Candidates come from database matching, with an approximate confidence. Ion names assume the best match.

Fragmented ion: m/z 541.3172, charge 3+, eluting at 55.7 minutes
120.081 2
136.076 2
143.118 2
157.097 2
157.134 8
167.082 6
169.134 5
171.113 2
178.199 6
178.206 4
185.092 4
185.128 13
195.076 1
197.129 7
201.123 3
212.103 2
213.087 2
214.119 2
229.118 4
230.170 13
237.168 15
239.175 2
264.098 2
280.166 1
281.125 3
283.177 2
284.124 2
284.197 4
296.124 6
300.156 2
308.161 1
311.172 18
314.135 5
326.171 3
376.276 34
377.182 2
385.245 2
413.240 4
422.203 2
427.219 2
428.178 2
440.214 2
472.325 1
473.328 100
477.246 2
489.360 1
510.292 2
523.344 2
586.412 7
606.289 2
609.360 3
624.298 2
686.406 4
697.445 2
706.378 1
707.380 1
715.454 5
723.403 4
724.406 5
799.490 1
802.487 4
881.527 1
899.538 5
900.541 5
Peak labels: 376.28 [y1], 473.33 [y2], 237.17 [y2^2], 586.41 [y3], 715.45 [y4], 802.49 [y5], 899.54 [y6], 185.13 [b2], 284.20 [b3], 413.24 [b4], 510.29 [b5], 609.36 [b6], 723.40 [b7], 697.45 [y4-H2O], 881.53 [y6-H2O], 706.38 [b7-NH3], 157.13 [a2], 385.25 [a4], 143.12 [internal-AV-CO], 157.10 [internal-PS-CO], 167.08 [internal-PS-H2O], 169.13 [internal-PV-CO], 171.11 [internal-AV], 185.09 [internal-PS], 197.13 [internal-PV], 201.12 [internal-VE-CO], 212.10 [internal-NP], 214.12 [internal-VN], 229.12 [internal-VE], 296.12 [internal-PSE-H2O], 300.16 [internal-AVE], 308.16 [internal-VEP-H2O], 311.17 [internal-PVN], 314.14 [internal-PSE], 326.17 [internal-VEP], 427.22 [internal-PSEL], 428.18 [internal-NPSE], 440.21 [internal-EPVN], 624.30 [internal-PVNPSE], 230.17 [intact tag], 900.54 [y6 iso1]
Top candidate: IAVEPVNPSELPK[+229.1629]
How sure: confident
Alternatives: none found
Mods: a TMT 6/10/11-plex tag on K13
Chemical formula: C71[13C]4H125N16[15N]O22
Calculated monoisotopic mass: 1620.9290 Da
Precursor mass error: +0.5 ppm
Intensity explained: 86%
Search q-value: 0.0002
Source protein: 116 kDa U5 small nuclear ribonucleoprotein component (Eftud2, O08810)
Location: 589-601
Protein's organism: Mus musculus
Precursor neutral mass: 1620.930 Da

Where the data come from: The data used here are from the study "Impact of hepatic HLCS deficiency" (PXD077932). The sample was prepared from Mus musculus. Protease: trypsin. MS/MS on Orbitrap Fusion Lumos, fragmentation by HCD.